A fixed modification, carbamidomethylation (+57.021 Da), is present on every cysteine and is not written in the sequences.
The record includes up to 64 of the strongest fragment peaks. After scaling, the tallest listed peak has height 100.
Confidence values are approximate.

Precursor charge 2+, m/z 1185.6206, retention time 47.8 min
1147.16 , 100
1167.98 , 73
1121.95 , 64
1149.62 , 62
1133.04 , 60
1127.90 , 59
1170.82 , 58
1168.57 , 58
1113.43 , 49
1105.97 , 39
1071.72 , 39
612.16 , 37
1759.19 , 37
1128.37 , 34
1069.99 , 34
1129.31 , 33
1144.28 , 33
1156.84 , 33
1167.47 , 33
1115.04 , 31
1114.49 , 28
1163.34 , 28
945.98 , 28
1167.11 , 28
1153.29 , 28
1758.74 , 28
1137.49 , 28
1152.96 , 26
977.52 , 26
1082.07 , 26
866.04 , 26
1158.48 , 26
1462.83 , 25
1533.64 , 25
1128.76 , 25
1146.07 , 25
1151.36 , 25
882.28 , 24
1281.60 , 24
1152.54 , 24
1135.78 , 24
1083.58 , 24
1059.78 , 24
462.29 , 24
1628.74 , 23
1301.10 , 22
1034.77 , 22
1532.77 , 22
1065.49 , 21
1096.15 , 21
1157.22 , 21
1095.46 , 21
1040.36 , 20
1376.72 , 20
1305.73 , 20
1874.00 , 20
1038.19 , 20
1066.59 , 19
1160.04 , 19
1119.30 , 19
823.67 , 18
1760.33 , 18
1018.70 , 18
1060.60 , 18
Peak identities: 612.16 y5 | 1065.49 y9 | 1305.73 b11 | 1532.77 b13 | 823.67 b14^2 | 1759.19 b15 | 1628.74 b14-NH3 | 1533.64 b13 isotope | 1760.33 b15 isotope
Peptide matches: {"VNGYSEIEREKLNLINSTYK": "90%"}
Modified residues: none | Formula: C104H168N28O35 | Cleavages seen: 4 of 19 | Source protein: ATP synthase subunit b, chloroplastic (atpF, P56759)

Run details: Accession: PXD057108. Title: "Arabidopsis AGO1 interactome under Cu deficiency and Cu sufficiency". Organism of origin: Arabidopsis thaliana. Experimental condition: strain: Col-0; material: seedlings; time: 12 days growth; extract: Strep-Tactin affinity purification of TST-AGO1 complexes. Enzyme: trypsin. The fragmentation method was CID, and the measurements were made on Orbitrap Fusion. The fragment scans are low resolution (about ±0.5 m/z).